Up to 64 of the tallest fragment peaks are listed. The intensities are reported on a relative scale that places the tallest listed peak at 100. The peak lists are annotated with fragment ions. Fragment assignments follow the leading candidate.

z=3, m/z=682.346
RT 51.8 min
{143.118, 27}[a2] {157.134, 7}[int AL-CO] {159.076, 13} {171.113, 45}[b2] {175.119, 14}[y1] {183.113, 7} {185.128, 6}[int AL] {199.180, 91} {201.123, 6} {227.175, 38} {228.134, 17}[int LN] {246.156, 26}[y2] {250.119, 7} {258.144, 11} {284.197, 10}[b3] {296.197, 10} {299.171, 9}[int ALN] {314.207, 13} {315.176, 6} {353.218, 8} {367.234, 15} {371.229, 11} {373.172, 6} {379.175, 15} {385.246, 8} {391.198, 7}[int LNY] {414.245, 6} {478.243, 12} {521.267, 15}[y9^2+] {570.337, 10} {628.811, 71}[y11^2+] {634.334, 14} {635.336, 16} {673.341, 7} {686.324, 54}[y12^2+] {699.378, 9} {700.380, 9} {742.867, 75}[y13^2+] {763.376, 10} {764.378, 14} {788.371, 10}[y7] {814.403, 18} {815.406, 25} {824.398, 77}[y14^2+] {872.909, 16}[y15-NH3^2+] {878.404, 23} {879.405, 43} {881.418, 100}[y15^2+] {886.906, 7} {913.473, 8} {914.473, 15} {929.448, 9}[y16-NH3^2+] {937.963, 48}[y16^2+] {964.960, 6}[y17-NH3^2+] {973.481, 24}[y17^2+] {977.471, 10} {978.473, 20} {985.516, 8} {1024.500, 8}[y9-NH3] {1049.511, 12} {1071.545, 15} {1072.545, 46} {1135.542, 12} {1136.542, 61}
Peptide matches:
  VALNYLDSQPRPGQMEAR - 0.99
PTMs: none
Molecular formula: C87H141N27O28S
Calculated monoisotopic mass: 2044.0160 Da
Explained intensity: 49%
Source protein: Mannitol 1-phosphate dehydrogenase (MPDH1, D7FMJ8)
Location: 473-490
Precursor neutral mass: 2044.016 Da
Probable second peptide in the scan: LISAVDEGVVGM(ox)R (2+, m/z 681.36): b2 227.175, b3 314.207, y3 379.175, b4 385.246, y4 478.243, y6 634.334, y7 763.376, y8 878.404, y9 977.471, y11 1135.542

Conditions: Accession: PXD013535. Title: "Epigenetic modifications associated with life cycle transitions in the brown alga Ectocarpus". The sample under study is from Ectocarpus siliculosus. Experimental condition: strain: Ec32; material: histones from isolated nuclei; extract: acid-extracted histones, SDS-PAGE gel band, protease digest. Proteolytic enzyme: trypsin. Fragmentation by HCD; spectra measured on Q Exactive HF-X.